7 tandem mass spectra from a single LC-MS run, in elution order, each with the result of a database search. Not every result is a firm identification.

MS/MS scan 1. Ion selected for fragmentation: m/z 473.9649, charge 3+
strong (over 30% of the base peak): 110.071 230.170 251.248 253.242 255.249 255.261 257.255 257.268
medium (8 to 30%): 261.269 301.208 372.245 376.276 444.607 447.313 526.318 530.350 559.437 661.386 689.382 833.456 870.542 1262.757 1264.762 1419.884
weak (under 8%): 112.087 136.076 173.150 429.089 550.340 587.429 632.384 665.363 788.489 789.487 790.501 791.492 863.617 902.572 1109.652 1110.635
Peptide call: [TMT6plex]-K[TMT6plex]PADSSK[TMT6plex]
Posterior probability: 70%
Observed mass: 1418.873 Da
Ion assignments: 230.170: tag ion | 376.276: y1 | 550.340: y3 | 559.437: a1 | 587.429: b1 | 665.363: y4 | 833.456: y6 | 870.542: b4 | 1419.884: prec

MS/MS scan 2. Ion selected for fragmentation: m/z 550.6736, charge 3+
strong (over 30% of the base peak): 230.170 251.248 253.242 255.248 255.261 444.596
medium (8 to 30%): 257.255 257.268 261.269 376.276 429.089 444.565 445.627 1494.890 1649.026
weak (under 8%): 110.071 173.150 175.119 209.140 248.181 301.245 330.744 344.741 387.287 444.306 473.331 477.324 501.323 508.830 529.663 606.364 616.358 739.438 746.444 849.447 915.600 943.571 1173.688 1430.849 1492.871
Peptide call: [TMT6plex]-K[TMT6plex]TLNEETK[TMT6plex]
Posterior probability: 90%
Modified residues: a TMT 6/10/11-plex tag on the N-terminus, a TMT 6/10/11-plex tag on K1 and a TMT 6/10/11-plex tag on K8
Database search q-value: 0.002
Observed mass: 1648.999 Da
Order not fixed by the main ion series: K1-T2
Ion assignments: 230.170: tag ion | 344.741: b2²⁺ | 376.276: y1 | 477.324: y2 | 606.364: y3 | 849.447: y5 | 915.600: b4 | 1173.688: b6

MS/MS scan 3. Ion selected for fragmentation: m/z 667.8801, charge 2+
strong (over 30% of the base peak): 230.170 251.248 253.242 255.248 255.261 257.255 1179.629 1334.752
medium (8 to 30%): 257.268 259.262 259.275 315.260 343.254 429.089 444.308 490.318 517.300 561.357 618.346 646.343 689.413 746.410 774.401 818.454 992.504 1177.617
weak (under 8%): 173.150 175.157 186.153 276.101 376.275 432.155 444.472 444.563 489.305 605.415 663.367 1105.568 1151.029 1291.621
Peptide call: unknown
Observed mass: 1333.746 Da

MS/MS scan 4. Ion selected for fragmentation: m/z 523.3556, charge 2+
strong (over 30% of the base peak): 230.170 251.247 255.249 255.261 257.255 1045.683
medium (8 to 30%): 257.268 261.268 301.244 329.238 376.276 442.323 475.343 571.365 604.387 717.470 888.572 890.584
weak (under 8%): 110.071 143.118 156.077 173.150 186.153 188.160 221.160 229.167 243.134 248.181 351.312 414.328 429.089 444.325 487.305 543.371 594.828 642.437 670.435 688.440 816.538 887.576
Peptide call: unidentified
Observed mass: 1044.697 Da

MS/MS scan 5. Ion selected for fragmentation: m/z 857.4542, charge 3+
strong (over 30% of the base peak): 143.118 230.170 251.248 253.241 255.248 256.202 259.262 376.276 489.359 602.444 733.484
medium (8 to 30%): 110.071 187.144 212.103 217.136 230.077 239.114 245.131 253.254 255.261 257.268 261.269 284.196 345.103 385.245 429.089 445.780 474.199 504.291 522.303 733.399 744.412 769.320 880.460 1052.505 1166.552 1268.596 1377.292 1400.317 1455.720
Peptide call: no peptide assigned
Observed mass: 2569.341 Da

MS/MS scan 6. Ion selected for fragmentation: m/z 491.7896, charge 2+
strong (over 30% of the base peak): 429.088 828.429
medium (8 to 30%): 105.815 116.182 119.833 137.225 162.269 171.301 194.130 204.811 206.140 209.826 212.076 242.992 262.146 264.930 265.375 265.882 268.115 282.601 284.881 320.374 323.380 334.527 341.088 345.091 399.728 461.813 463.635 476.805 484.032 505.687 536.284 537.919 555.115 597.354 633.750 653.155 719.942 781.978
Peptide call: no reliable match
Observed mass: 981.565 Da

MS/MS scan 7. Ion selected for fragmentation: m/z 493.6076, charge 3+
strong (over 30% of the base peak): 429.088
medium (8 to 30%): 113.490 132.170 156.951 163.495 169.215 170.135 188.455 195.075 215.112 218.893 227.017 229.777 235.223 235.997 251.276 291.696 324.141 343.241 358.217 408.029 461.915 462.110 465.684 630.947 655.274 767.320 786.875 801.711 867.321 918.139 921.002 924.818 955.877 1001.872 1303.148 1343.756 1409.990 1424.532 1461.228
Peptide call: unassigned
Observed mass: 1477.801 Da

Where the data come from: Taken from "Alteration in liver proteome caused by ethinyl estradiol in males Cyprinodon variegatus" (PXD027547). Source species: Cyprinodon variegatus. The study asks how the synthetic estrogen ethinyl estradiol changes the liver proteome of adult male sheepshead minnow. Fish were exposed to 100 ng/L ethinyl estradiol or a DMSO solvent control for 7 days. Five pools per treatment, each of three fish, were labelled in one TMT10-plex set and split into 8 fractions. Recorded for this sample: run type: fraction series; material: liver; sex: male; TMT mix: 5 ethinyl estradiol 100 ng/L pools and 5 solvent control (DMSO) pools; time: 7 days exposure. The proteins underwent trypsin digestion. The peptides were measured on LTQ Orbitrap Elite.